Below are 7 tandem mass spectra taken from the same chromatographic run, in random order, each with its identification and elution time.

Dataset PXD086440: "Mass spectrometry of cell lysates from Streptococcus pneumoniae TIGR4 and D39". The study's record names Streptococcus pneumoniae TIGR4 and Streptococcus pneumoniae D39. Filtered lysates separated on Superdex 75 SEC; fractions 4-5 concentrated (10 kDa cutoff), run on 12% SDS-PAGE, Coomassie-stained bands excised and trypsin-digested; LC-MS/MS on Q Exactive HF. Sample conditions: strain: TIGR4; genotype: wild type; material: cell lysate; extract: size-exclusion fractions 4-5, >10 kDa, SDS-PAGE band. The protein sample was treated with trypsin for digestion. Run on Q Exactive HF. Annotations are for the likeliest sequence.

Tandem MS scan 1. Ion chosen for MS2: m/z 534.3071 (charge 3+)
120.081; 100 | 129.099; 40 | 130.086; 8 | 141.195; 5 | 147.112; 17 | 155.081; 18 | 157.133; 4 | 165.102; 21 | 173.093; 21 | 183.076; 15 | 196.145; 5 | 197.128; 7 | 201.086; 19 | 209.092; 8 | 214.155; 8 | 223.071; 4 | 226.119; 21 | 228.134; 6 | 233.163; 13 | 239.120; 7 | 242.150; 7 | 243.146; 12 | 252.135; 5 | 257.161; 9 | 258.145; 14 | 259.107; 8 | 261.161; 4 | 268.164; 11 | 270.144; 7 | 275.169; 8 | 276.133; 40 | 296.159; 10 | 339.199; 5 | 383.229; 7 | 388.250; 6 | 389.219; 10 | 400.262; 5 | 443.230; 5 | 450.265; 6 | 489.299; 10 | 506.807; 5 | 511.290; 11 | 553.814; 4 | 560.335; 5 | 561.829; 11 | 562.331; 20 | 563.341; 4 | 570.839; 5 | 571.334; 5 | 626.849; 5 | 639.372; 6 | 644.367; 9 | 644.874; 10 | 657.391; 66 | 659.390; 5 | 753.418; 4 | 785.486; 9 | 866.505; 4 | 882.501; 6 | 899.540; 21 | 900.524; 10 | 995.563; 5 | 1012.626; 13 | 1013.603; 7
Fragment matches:
y1 147.112
y2 275.169
y3 388.250
y4 489.299
y5 560.335
y6 657.391
y7 785.486
y8 899.540
y8++ 450.265
y9 1012.626
y9++ 506.807
y10++ 570.839
y11++ 644.367
b2 201.086
y1-NH3 130.086
y2-H2O 257.161
y2-NH3 258.145
y6-H2O 639.372
y8-NH3 882.501
y9-NH3 995.563
y10-H2O++ 561.829
y10-NH3++ 562.331
b2-H2O 183.076
b3-H2O 296.159
b4-H2O 443.230
a2 173.093
internal-QI-CO 214.155
internal-IN 228.134
internal-QI 242.150
internal-PAT-H2O 252.135
internal-PAT 270.144
internal-FQ 276.133
internal-PATL 383.229
internal-IFQ 389.219
Imm-F 120.081
y11++ 13C 644.874
Rank 1: EAIFQINKPATLQK
Certainty: almost certain
Not ruled out: none found
Eluted at 62.9 min

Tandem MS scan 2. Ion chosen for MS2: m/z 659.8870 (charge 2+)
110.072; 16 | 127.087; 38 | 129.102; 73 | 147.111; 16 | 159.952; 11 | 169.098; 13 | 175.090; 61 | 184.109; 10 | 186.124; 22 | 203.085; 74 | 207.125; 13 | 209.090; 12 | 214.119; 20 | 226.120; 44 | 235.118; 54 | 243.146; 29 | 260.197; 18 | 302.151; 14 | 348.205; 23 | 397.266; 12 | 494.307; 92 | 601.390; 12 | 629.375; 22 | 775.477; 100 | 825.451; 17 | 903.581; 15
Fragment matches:
y1 147.111
y2 260.197
y4 494.307
y7 775.477
y8 903.581
b2 203.085
b3 302.151
b8 825.451
y1-H2O 129.102
a2 175.090
internal-PA 169.098
internal-VN-CO 186.124
internal-PH-CO 207.125
internal-VN 214.119
internal-PH 235.118
internal-PALPHL 629.375
Imm-H 110.072
Rank 1: AMVNKPALPHLK
Certainty: almost certain
Not ruled out: none found
Eluted at 56.5 min

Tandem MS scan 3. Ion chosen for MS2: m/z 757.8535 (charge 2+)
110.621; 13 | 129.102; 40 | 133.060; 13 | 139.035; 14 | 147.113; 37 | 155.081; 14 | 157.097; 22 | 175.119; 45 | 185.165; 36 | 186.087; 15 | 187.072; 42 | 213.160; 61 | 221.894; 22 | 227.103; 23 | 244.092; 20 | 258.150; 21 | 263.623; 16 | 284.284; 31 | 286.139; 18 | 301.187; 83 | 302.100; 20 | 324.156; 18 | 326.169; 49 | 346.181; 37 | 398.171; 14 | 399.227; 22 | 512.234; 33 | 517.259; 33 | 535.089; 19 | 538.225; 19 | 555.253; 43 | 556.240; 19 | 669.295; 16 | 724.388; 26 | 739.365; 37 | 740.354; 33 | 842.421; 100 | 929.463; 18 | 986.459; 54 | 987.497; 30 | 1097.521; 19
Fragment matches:
y1 147.113
y3 301.187
y5 517.259
y8 842.421
y9 929.463
b2 157.097
b3 286.139
y11-NH3 1097.521
a2 129.102
internal-GED 302.100
internal-PEV 326.169
Rank 1: VGEDQGSPEVTDGPK
Certainty: almost certain
Not ruled out: none found
Eluted at 15.3 min

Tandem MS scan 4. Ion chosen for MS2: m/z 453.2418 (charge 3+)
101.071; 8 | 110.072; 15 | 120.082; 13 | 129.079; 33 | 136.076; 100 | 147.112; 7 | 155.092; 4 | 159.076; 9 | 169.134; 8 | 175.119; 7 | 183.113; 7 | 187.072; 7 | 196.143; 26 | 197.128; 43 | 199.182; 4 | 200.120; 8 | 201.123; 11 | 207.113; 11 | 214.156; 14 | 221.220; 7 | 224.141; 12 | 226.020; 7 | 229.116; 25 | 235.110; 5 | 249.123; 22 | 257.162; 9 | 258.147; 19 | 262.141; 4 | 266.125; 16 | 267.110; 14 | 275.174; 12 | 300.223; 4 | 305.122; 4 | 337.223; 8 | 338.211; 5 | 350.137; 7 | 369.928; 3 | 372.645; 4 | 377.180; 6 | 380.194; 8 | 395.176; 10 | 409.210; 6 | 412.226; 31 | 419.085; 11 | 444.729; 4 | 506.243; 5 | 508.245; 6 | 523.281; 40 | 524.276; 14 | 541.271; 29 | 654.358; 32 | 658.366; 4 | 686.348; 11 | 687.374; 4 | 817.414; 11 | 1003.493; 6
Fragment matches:
y1 147.112
y2 275.174
y3 412.226
y4 541.271
y5 654.358
y6 817.414
y6++ 409.210
y7++ 444.729
y8 1003.493
y2-NH3 258.147
b2-H2O 224.141
b3-H2O 337.223
b3-NH3 338.211
b5-H2O 523.281
b5-NH3 524.276
b6-H2O 686.348
a1 101.071
a2 214.156
internal-DA-CO 159.076
internal-DA 187.072
internal-LD-CO 201.123
internal-LD 229.116
internal-HQ 266.125
internal-IEHQ 508.245
Imm-H 110.072
Imm-Y 136.076
Rank 1: QILDAYIEHQK
Certainty: almost certain
Not ruled out: none found
Eluted at 55.8 min

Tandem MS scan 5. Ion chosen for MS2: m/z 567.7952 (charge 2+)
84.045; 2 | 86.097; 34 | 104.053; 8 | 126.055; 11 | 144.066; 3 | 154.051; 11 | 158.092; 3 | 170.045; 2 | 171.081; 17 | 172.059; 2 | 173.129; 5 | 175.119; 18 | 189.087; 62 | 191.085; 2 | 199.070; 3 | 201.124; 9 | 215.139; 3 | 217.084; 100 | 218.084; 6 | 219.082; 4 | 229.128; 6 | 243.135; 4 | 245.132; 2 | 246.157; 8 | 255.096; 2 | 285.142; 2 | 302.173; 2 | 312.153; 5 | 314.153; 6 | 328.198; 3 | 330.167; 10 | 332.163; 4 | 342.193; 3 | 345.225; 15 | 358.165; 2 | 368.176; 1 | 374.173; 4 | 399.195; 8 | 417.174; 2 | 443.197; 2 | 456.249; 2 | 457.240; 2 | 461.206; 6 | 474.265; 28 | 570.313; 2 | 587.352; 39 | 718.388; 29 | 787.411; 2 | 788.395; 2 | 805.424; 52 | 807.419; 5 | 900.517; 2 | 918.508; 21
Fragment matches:
y1 175.119
y2 246.157
y3 345.225
y4 474.265
y5 587.352
y6 718.388
y7 805.424
y8 918.508
b2 217.084
b3 330.167
y1-NH3 158.092
y2-NH3 229.128
y3-NH3 328.198
y4-H2O 456.249
y4-NH3 457.240
y7-H2O 787.411
y7-NH3 788.395
b2-H2O 199.070
b3-H2O 312.153
b4-H2O 399.195
a2 189.087
a3 302.173
internal-LS-CO 173.129
internal-SM-CO 191.085
internal-LS 201.124
internal-EL-CO 215.139
internal-SM 219.082
internal-EL 243.135
internal-MI 245.132
internal-LSM-H2O 314.153
internal-LSM 332.163
internal-MIE 374.173
internal-ELSM 461.206
Imm-E-H2O 84.045
Imm-L/I 86.097
Imm-M 104.053
Rank 1: SELSMIEVAR
Certainty: almost certain
Not ruled out: none found
Eluted at 63.7 min

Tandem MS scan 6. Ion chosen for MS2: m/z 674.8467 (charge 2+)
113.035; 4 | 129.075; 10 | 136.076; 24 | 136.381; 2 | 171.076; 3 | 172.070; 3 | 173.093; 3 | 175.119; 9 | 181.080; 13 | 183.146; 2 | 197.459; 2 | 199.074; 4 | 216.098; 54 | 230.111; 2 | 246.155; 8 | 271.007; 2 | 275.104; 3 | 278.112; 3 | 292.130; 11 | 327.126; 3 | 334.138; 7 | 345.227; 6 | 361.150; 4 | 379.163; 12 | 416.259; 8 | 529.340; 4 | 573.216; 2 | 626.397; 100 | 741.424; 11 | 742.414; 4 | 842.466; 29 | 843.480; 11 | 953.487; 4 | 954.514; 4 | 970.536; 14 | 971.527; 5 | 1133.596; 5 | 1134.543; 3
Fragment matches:
y1 175.119
y2 246.155
y3 345.227
y4 416.259
y5 529.340
y6 626.397
y7 741.424
y8 842.466
y9 970.536
y10 1133.596
b2 216.098
b3 379.163
y9-NH3 953.487
b2-NH3 199.074
b3-H2O 361.150
internal-QT 230.111
internal-NY 278.112
internal-YQ 292.130
Imm-Y 136.076
Rank 1: TNYQTDPIAVAR
Certainty: almost certain
Not ruled out: none found
Eluted at 24.8 min

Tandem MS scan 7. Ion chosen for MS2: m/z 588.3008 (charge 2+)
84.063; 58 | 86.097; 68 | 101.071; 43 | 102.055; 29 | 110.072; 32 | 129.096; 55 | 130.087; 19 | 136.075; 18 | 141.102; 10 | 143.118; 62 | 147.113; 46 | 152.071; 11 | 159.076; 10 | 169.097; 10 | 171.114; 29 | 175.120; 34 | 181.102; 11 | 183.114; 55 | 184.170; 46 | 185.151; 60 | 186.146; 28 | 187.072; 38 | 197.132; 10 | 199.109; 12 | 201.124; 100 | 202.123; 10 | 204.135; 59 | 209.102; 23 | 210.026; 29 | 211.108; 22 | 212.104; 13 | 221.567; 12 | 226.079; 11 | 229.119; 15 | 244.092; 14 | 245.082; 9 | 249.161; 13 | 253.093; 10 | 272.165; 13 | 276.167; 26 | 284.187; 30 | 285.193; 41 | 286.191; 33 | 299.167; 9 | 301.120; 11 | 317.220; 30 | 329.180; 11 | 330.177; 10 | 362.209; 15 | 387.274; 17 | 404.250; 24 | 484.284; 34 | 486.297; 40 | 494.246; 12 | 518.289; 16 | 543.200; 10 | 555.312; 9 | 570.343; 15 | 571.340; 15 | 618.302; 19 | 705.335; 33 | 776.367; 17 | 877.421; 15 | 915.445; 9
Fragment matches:
y1 147.113
y2 204.135
y3 317.220
y6 618.302
y7 705.335
y8 776.367
y9 877.421
b2 171.114
b3 299.167
y1-NH3 130.087
y10-H2O++ 494.246
a2 143.118
Imm-L/I 86.097
Imm-Q 101.071
Imm-E 102.055
Rank 1: GIQTASGDEIGK
Certainty: almost certain
Not ruled out: none found
Eluted at 16.2 min